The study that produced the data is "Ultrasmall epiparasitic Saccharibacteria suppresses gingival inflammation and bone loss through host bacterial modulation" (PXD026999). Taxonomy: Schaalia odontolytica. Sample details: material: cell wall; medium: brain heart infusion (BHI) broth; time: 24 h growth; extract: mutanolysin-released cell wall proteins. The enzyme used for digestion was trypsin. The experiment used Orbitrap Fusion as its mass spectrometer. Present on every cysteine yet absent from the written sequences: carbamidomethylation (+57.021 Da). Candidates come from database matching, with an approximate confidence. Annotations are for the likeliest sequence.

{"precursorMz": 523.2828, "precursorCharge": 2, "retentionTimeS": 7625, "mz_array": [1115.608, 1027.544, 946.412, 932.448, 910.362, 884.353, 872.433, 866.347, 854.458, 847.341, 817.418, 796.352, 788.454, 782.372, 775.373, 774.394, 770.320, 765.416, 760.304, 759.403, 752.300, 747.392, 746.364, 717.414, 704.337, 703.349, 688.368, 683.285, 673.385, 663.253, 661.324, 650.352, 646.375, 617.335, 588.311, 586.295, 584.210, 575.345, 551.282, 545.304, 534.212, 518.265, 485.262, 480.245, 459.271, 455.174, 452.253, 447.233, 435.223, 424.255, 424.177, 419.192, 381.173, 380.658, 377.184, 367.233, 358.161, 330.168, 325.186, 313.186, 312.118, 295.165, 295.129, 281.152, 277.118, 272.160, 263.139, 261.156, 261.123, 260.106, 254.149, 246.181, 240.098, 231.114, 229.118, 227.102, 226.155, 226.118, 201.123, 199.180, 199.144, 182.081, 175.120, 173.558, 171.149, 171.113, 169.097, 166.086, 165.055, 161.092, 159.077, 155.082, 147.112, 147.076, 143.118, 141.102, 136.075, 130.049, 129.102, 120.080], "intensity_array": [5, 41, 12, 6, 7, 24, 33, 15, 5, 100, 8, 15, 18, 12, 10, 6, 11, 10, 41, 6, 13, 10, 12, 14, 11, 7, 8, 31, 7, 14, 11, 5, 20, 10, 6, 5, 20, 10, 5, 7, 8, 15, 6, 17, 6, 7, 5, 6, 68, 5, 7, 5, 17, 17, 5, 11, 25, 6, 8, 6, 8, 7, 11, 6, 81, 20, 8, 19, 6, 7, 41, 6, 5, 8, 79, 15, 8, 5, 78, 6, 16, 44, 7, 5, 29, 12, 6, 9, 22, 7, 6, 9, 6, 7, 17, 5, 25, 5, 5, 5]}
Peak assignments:
m/z 136.08: imm. Y
m/z 143.12: a_2
m/z 171.11: b_2
m/z 182.08: y_1
m/z 254.15: b_3-H2O
m/z 263.14: y_2-H2O
m/z 272.16: b_3
m/z 281.15: y_2
m/z 367.23: b_4-H2O
m/z 435.22: y_4
m/z 661.32: y_6
m/z 747.39: b_8-H2O
m/z 765.42: b_8
m/z 774.39: y_7
Proposed peptide: AVTLPEPGVY [99%]
PTMs: none | Monoisotopic mass: 1044.5492 Da | Explained intensity: 19% | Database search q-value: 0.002 | Taxon: Schaalia odontolytica | Observed mass: 1044.551 Da | Cleavage: one end was not made by the enzyme | Residues the ladder does not order: A1-V2, P5-E6, P7-G8